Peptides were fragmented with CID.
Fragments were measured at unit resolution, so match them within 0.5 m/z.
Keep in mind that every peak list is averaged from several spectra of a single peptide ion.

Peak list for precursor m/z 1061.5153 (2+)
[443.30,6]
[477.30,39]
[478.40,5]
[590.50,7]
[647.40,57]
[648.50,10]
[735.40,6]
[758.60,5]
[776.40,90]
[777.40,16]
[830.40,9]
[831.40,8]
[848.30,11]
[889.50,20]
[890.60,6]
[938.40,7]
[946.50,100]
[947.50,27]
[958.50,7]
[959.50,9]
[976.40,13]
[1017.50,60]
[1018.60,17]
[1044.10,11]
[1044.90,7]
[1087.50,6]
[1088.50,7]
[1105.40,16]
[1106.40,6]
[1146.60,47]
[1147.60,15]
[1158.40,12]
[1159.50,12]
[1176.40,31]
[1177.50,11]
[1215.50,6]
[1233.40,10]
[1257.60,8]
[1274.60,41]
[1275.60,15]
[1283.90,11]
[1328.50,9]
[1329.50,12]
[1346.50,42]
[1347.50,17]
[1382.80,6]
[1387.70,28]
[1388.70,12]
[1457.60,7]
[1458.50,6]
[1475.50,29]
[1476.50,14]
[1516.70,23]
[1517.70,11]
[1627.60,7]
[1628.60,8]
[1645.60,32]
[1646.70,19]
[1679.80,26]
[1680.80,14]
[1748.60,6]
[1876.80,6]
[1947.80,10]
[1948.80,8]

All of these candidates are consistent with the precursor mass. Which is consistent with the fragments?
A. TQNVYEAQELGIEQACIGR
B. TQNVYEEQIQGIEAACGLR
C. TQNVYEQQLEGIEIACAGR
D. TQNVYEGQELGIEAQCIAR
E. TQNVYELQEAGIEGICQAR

Select E (TQNVYELQEAGIEGICQAR).

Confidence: firm
Identified fragments:
| m/z | ion |
|---|---|
| 946.50 | y9 |
| 776.40 | y7 |
| 1017.50 | y10 |
| 647.40 | y6 |
| 1146.60 | y11 |
| 1346.50 | b12 |
| 1274.60 | y12 |
| 477.30 | y4 |
| 1645.60 | b15 |
| 1176.40 | b10 |
| 1475.50 | b13 |
| 1387.70 | y13 |
| 947.50 | y9 13C |
| 1679.80 | y15 |
| 1516.70 | y14 |
| 889.50 | y8 |
| 1646.70 | b15 13C |
| 1347.50 | b12 13C |
| 1018.60 | y10 13C |
| 777.40 | y7 13C |
| 1105.40 | b9 |
| 1147.60 | y11 13C |
| 1275.60 | y12 13C |
| 1476.50 | b13 13C |
| 1680.80 | y15 13C |
| 976.40 | b8 |
| 1158.40 | b10-18 |
| 1329.50 | b12-17 |
| 1388.70 | y13 13C |
| 1177.50 | b10 13C |
| 848.30 | b7 |
| 1517.70 | y14 13C |
| 1233.40 | b11 |
| 1947.80 | b18 |
| 648.50 | y6 13C |
| 830.40 | b7-18 |
| 1328.50 | b12-18 |
| 959.50 | b8-17 |
| 1257.60 | y12-17 |
| 1628.60 | b15-17 |
| 1948.80 | b18 13C |
| 1457.60 | b13-18 |
| 1088.50 | b9-17 |
| 590.50 | y5 |
| 958.50 | b8-18 |
| 1627.60 | b15-18 |
| 1876.80 | b17 |
| 1458.50 | b13-18 13C |
| 1748.60 | b16 |
| 890.60 | y8 13C |
| 443.30 | b4 |
| 735.40 | b6 |
| 1087.50 | b9-18 |
| 1215.50 | b11-18 |
| 1106.40 | b9 13C |
| 478.40 | y4 13C |